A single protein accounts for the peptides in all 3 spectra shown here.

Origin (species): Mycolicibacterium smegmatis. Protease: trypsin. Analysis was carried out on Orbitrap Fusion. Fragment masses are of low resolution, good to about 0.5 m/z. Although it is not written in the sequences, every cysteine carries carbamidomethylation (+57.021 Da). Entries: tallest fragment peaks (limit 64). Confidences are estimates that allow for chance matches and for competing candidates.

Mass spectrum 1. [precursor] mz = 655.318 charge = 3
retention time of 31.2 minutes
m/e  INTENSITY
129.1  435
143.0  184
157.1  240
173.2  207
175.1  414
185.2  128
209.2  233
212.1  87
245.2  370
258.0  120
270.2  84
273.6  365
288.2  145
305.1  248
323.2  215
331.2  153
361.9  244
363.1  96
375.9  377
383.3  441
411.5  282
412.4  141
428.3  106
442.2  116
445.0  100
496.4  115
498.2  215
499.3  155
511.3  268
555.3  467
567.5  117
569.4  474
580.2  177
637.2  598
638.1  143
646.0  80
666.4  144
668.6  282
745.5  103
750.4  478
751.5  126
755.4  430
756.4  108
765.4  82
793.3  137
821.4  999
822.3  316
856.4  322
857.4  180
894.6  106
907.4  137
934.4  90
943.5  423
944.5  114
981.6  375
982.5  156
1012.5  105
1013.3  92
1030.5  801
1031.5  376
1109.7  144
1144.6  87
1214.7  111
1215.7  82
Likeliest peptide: HANPCGIAISSTSVADAHR
Probability: 99%
Competing matches: none in contention
Peak identities:
  175.1 y1
  209.2 b2
  305.1 b3-H2O
  323.2 b3
  375.9 b7²⁺
  383.3 y3
  411.5 b8²⁺
  498.2 y4
  511.3 b10²⁺
  569.4 y5
  580.2 b5 or y17-H2O³⁺
  637.2 b6
  638.1 b6+i
  750.4 b7
  751.5 b7+i
  755.4 y7
  756.4 y7+i
  821.4 b8 or y16²⁺
  856.4 y8
  857.4 y8+i
  934.4 b9
  943.5 y9
  944.5 y9+i
  1012.5 y10-H2O
  1030.5 y10
  1031.5 y10+i
  1214.7 y12
  1215.7 y12+i

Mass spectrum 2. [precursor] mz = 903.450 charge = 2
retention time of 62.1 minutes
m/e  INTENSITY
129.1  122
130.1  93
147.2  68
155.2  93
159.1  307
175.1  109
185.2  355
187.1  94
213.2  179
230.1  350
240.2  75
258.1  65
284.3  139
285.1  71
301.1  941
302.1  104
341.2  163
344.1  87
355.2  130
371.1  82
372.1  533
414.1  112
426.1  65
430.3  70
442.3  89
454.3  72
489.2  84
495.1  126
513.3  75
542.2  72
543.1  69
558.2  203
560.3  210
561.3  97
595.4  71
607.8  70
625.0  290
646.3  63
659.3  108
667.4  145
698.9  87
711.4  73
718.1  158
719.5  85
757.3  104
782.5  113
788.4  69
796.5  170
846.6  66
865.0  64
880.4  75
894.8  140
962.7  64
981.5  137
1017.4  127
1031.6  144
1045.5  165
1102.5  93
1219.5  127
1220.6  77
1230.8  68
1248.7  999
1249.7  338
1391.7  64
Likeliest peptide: DNAAWPGLAQAEQLHGK
Probability: 99%
Competing matches: none in contention
Peak identities:
  129.1 y1-H2O
  147.2 y1
  159.1 imm W
  187.1 y2-NH3
  213.2 b2-NH3
  230.1 b2
  301.1 b3
  341.2 y3
  344.1 a4
  355.2 b4-NH3
  372.1 b4
  454.3 y4
  558.2 b5
  625.0 y12²⁺
  711.4 y6
  718.1 y13²⁺
  782.5 y7
  894.8 prec-H2O²⁺
  981.5 y9
  1230.8 y12-H2O
  1248.7 y12
  1249.7 y12+i

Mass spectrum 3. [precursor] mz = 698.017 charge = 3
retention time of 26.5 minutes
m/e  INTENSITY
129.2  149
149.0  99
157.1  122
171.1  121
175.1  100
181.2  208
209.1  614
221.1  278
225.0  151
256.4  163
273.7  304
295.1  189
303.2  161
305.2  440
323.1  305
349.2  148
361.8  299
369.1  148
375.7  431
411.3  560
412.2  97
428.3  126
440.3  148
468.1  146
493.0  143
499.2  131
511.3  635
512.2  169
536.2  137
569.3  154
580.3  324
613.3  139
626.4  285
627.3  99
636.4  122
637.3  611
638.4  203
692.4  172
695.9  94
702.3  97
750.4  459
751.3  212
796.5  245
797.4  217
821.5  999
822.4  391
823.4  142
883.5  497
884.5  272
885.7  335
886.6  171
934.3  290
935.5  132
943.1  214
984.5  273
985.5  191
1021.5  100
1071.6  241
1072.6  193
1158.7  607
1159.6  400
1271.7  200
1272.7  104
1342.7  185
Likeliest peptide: HANPCGIAISSTSVADAHRK
Probability: 99%
Competing matches: none in contention
Peak identities:
  129.2 y1-H2O
  181.2 a2
  209.1 b2
  256.4 y4²⁺
  295.1 a3
  303.2 y2
  305.2 b3-H2O
  323.1 b3
  349.2 y6²⁺
  375.7 b7²⁺
  411.3 b8²⁺
  440.3 y3
  493.0 y9²⁺
  511.3 y4 or b10²⁺
  536.2 y10²⁺
  580.3 b5
  626.4 y5
  627.3 y5+i
  636.4 y12²⁺
  637.3 b6
  638.4 b6+i
  692.4 prec-H2O³⁺
  750.4 b7
  751.3 b7+i
  796.5 y7
  821.5 b8
  822.4 b8+i
  883.5 y8
  884.5 y8+i
  885.7 y17²⁺
  984.5 y9
  985.5 y9+i
  1021.5 b10
  1071.6 y10
  1072.6 y10+i
  1158.7 y11
  1159.6 y11+i
  1271.7 y12
  1272.7 y12+i
  1342.7 y13

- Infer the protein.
  Bifunctional purine biosynthesis protein PurH (purH, I7GFE4).

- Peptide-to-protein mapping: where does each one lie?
  DNAAWPGLAQAEQLHGK (242-258), HANPCGIAISSTSVADAHR (288-306), HANPCGIAISSTSVADAHRK (288-307).

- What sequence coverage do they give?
  37 of its 527 residues (7%).